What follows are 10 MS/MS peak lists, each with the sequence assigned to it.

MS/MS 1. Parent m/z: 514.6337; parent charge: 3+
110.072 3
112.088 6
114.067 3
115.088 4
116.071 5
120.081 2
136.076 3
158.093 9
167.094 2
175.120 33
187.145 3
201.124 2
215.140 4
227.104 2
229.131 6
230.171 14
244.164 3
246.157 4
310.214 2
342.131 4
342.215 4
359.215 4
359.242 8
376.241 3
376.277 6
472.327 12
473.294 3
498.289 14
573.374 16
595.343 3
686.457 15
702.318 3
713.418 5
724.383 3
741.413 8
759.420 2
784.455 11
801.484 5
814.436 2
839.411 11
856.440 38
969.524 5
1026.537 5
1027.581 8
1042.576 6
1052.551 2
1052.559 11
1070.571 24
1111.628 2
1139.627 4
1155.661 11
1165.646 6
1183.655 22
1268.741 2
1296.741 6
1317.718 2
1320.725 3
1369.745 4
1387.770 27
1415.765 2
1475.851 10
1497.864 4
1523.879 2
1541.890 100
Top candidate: (+229.16)-ERPEDITLLAR (99%)
Monoisotopic mass: 1540.8776 Da | Species: Cupriavidus necator | Order not fixed by the main ion series: P3-E4
Annotation:
ion	m/z
y1	175.120
y2	246.157
y3	359.242
y4	472.327
y5	573.374
y6	686.457
y7	801.484
y9	1027.581
b1	359.215
b4	741.413
b5	856.440
b6	969.524
b7	1070.571
b8	1183.655
b9	1296.741
y1-17	158.093
y2-17	229.131
y3-17	342.215
y7-17	784.455
b2-17	498.289
b3-17	595.343
b4-17	724.383
b5-17	839.411
b7-18	1052.559
b8-18	1165.646
a4	713.418
a7	1042.576
a8	1155.661
a9	1268.741
prec	1541.890
int IT-28	187.145
int IT	215.140
int PE	227.104
int PED	342.131
R-17 immonium	112.088
intact tag	230.171

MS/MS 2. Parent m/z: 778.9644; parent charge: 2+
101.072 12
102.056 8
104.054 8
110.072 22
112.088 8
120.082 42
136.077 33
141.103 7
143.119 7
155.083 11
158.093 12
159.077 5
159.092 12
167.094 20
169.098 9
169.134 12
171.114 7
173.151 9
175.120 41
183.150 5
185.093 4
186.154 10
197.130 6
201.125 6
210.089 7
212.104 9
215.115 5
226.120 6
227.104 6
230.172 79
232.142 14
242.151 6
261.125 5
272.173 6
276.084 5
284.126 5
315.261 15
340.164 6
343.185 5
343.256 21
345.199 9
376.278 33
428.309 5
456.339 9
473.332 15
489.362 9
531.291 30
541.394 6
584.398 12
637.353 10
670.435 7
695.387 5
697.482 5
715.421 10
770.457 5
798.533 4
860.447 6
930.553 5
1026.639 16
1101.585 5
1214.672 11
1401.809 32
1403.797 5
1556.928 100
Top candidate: (+229.16)-LLQLTLDLGEGR (99%)
Monoisotopic mass: 1555.9136 Da | Species: Cupriavidus necator | Order not fixed by the main ion series: L6-D7, L8-E10
Annotation:
ion	m/z
y1	175.120
y2	232.142
y5	531.291
y8	860.447
y10	1101.585
y11	1214.672
b1	343.256
b2	456.339
b3	584.398
b4	697.482
b5	798.533
b7	1026.639
y1-17	158.093
y2-17	215.115
a1	315.261
prec-17^2	770.457
prec	1556.928
Q immonium	101.072
E immonium	102.056
R-17 immonium	112.088
intact tag	230.172

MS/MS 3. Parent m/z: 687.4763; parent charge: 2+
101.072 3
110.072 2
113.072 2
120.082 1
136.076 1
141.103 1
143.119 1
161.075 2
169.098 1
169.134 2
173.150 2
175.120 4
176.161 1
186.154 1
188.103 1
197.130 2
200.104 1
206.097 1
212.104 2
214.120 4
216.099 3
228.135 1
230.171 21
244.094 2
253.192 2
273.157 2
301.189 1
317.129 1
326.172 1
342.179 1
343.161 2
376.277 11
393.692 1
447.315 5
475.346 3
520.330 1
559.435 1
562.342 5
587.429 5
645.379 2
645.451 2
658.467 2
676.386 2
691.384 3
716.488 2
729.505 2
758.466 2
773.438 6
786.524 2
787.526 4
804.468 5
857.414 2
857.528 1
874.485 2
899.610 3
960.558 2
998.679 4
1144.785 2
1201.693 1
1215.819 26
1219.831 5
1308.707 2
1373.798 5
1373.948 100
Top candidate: (+229.16)-K(+229.16)AAGIVK(+229.16) (90%)
Monoisotopic mass: 1372.9375 Da | Species: Cupriavidus necator | Order not fixed by the main ion series: none
Annotation:
ion	m/z
y1	376.277
y2	475.346
y4	645.451
y5	716.488
y6	787.526
b1	587.429
b2	658.467
b3	729.505
b4	786.524
b5	899.610
b6	998.679
a1	559.435
prec	1373.948
intact tag	230.171

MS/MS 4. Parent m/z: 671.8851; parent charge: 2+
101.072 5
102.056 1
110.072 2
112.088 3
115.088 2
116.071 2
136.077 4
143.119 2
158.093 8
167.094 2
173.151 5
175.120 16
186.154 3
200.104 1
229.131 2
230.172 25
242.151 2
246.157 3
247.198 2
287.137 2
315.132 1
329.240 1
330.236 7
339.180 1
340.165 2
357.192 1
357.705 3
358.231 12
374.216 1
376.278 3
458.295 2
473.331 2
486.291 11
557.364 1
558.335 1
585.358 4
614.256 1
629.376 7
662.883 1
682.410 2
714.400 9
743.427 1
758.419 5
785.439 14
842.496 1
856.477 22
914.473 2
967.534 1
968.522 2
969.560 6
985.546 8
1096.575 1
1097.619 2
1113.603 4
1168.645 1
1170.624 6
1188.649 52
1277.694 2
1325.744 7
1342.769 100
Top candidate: (+229.16)-QQVEAALQAR (99%)
Monoisotopic mass: 1341.7568 Da | Species: Cupriavidus necator | Order not fixed by the main ion series: none
Annotation:
ion	m/z
y1	175.120
y2	246.157
y3	374.216
y5	558.335
y6	629.376
y7	758.419
y9	985.546
b1	358.231
b2	486.291
b3	585.358
b4	714.400
b5	785.439
b6	856.477
b7	969.560
b8	1097.619
y1-17	158.093
y2-17	229.131
y3-17	357.192
y9-18	967.534
y9-17	968.522
a1	330.236
a2	458.295
a3	557.364
prec-18^2	662.883
prec	1342.769
Q immonium	101.072
E immonium	102.056
R-17 immonium	112.088
intact tag	230.172

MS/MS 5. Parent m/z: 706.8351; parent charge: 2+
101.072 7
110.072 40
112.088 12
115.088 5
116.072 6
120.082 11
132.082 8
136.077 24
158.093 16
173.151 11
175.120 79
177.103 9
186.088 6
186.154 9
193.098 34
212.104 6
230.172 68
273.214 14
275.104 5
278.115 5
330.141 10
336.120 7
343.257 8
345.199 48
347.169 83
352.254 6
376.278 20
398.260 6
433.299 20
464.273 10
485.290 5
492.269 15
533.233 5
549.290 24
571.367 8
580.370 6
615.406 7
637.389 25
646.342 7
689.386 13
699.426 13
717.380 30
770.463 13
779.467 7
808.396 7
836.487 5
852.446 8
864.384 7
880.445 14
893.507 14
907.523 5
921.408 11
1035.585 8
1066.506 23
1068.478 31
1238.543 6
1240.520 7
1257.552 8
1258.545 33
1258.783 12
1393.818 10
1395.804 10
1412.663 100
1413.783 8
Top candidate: (+229.16)-DFGPAYADGDR (99%)
Monoisotopic mass: 1411.6571 Da | Species: Cupriavidus necator | Order not fixed by the main ion series: A7-D8, G9-D10
Annotation:
ion	m/z
y1	175.120
y3	347.169
y5	533.233
y8	864.384
y9	921.408
y10	1068.478
b1	345.199
b2	492.269
b3	549.290
b4	646.342
b5	717.380
b6	880.445
b8	1066.506
b10	1238.543
y1-17	158.093
y3-17	330.141
a2	464.273
a5	689.386
a6	852.446
prec	1412.663
R-17 immonium	112.088
F immonium	120.082
Y immonium	136.077
intact tag	230.172

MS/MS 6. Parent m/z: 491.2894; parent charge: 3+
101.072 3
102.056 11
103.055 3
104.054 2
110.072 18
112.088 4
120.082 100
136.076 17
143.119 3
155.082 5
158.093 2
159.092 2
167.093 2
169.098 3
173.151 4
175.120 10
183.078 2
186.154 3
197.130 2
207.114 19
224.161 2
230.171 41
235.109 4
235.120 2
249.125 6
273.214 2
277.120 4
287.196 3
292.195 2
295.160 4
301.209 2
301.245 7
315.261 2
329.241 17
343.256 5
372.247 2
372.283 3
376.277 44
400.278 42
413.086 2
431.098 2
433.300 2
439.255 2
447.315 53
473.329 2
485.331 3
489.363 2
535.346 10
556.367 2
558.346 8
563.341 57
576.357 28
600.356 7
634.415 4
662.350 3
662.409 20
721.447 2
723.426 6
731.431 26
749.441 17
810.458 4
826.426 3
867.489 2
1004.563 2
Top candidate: (+229.16)-VAYVSFEAK(+229.16) (99%)
Monoisotopic mass: 1470.8488 Da | Species: Cupriavidus necator | Order not fixed by the main ion series: none
Annotation:
ion	m/z
y1	376.277
y2	447.315
y2^2	224.161
y3	576.357
y4	723.426
y5	810.458
b1	329.241
b2	400.278
b3	563.341
b4	662.409
b5	749.441
y3-18	558.346
b5-18	731.431
a1	301.245
a2	372.283
a3	535.346
a4	634.415
a5	721.447
int AY-28	207.114
int AY	235.109
int FE-28	249.125
int FE	277.120
E immonium	102.056
F immonium	120.082
Y immonium	136.076
intact tag	230.171

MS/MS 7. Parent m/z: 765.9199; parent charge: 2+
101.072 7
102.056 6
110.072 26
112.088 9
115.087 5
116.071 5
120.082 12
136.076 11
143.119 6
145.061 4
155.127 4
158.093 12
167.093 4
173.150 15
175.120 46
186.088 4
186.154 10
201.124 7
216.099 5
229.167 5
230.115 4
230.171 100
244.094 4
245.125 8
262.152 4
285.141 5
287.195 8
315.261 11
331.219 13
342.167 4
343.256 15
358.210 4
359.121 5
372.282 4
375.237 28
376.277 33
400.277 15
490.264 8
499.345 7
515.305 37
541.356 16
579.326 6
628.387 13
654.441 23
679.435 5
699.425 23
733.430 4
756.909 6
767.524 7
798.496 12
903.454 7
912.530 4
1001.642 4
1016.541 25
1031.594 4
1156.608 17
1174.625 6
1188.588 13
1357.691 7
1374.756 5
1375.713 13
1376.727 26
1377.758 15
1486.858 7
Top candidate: (+229.16)-LGDLAVNEDLSR (99%)
Monoisotopic mass: 1529.8252 Da | Species: Cupriavidus necator | Order not fixed by the main ion series: none
Annotation:
ion	m/z
y1	175.120
y2	262.152
y3	375.237
y4	490.264
y8	903.454
y9	1016.541
y11	1188.588
b1	343.256
b2	400.277
b3	515.305
b4	628.387
b5	699.425
b6	798.496
b7	912.530
b9	1156.608
y1-17	158.093
y2-17	245.125
y3-17	358.210
a1	315.261
a2	372.282
int NED	359.121
E immonium	102.056
R-17 immonium	112.088
intact tag	230.171

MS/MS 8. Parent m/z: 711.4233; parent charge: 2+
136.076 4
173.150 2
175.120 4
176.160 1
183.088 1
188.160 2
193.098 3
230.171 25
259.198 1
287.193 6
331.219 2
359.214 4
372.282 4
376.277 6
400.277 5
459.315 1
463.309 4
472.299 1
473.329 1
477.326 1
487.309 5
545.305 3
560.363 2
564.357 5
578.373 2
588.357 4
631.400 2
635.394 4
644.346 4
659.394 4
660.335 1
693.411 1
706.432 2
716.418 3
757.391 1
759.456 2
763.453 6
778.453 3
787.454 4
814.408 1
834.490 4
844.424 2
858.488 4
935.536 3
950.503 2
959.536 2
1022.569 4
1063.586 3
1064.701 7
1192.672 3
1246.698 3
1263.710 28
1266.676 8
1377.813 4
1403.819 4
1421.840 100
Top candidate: (+229.16)-GLSTAGAATSK(+229.16) (99%)
Monoisotopic mass: 1420.8291 Da | Species: Cupriavidus necator | Order not fixed by the main ion series: none
Annotation:
ion	m/z
y1	376.277
y2	463.309
y3	564.357
y4	635.394
y5	706.432
y6	763.453
y7	834.490
y8	935.536
y9	1022.569
b1	287.193
b2	400.277
b3	487.309
b4	588.357
b5	659.394
b6	716.418
b7	787.454
b8	858.488
b9	959.536
a1	259.198
a2	372.282
a3	459.315
a4	560.363
a5	631.400
a7	759.456
prec	1421.840
intact tag	230.171

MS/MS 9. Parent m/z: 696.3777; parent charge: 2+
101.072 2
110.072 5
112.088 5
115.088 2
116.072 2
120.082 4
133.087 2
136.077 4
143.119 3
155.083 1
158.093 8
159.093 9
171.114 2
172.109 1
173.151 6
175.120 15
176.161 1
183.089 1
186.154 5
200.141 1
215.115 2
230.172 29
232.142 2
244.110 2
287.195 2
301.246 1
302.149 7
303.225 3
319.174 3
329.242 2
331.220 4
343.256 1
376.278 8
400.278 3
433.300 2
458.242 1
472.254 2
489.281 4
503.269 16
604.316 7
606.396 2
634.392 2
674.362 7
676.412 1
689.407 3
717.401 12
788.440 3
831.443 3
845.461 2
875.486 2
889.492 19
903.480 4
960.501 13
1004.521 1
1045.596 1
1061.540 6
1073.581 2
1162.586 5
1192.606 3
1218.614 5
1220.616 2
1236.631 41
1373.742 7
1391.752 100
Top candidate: (+229.16)-TGDTLWGISGR (99%)
Monoisotopic mass: 1390.7408 Da | Species: Cupriavidus necator | Order not fixed by the main ion series: none
Annotation:
ion	m/z
y1	175.120
y2	232.142
y3	319.174
y5	489.281
y7	788.440
y8	889.492
y9	1004.521
y10	1061.540
b1	331.220
b3	503.269
b4	604.316
b5	717.401
b6	903.480
b7	960.501
b8	1073.581
y1-17	158.093
y2-17	215.115
y3-17	302.149
y5-17	472.254
a1	303.225
a5	689.407
a6	875.486
a8	1045.596
prec	1391.752
int TLWG	458.242
R-17 immonium	112.088
W immonium	159.093
intact tag	230.172

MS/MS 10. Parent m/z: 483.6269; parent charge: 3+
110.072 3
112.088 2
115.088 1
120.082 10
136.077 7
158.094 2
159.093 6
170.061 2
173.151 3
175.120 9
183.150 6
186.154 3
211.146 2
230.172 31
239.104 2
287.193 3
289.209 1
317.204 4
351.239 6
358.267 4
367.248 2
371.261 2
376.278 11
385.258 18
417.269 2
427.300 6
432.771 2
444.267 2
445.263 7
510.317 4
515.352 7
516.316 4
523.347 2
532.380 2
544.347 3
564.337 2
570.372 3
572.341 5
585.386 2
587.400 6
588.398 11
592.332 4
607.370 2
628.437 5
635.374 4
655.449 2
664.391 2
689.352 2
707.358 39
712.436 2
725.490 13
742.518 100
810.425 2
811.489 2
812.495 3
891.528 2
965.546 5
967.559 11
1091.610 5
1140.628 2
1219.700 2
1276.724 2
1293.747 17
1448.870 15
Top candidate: (+229.16)-SQFDPIRK(+229.16) (99%)
Monoisotopic mass: 1447.8553 Da | Species: Cupriavidus necator | Order not fixed by the main ion series: P5-I6
Annotation:
ion	m/z
y1	376.278
y2	532.380
y4	742.518
b1	317.204
b2	445.263
b3	592.332
b4	707.358
y1-18	358.267
y2-17	515.352
y3-17	628.437
y4-17	725.490
b4-18	689.352
a1	289.209
a2	417.269
a3	564.337
prec	1448.870
int PI-28	183.150
int PI	211.146
int PIR	367.248
R-17 immonium	112.088
F immonium	120.082
intact tag	230.172

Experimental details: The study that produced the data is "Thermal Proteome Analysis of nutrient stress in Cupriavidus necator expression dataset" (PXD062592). Source organism: Cupriavidus necator H16. Protein cleavage by trypsin. Measurements were performed with Q Exactive as the instrument. Note that fragments of known charge are reported as if singly charged.